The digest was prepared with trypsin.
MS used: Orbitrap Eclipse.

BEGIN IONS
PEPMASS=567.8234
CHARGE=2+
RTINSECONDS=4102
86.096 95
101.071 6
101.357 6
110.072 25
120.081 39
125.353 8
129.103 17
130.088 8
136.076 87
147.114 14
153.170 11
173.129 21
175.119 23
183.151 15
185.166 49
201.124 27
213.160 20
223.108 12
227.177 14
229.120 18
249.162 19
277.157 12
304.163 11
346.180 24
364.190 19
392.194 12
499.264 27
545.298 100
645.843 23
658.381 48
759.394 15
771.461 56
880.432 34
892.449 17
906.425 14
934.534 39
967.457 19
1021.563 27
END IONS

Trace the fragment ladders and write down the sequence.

Precursor record: m/z 567.8234 | charge 2+ | neutral mass 1133.632 Da.

Start at 19.018 (water plus a proton) and follow the y series from the C-terminus:
y1 147.114: +128.096 = K
y(n) 545.298: +398.184 = an unread stretch
y(n) 658.381: +113.083 = L/I
y(n) 771.461: +113.080 = L/I
y(n) 934.534: +163.073 = Y
y(n) 1021.563: +87.029 = S
Step from the last y ion to MH+: 113.08 = L/I

Reading the b ions from the N-terminus, with a proton (1.007) as the start:
b2 201.124: +200.117 = a mass that would fit L/I + S, or T + V
b3 364.190: +163.066 = Y

What the steps support is LSYLL{398.184}K; they leave the rest open. L = Leu or Ile.

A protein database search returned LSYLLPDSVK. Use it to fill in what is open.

PDSV weighs 398.180, for the gap of 398.184.
The peptide's calculated mass is 1133.633 Da.

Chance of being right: 99%
What each peak is:
86.096 imm L/I
129.103 y_1-H2O
130.088 y_1-NH3
136.076 imm Y
147.114 y_1
173.129 a_2
201.124 b_2
227.177 LL internal
249.162 YL-CO internal
277.157 YL internal
346.180 b_3-H2O
364.190 b_3
545.298 y_5
658.381 y_6
771.461 y_7
934.534 y_8
1021.563 y_9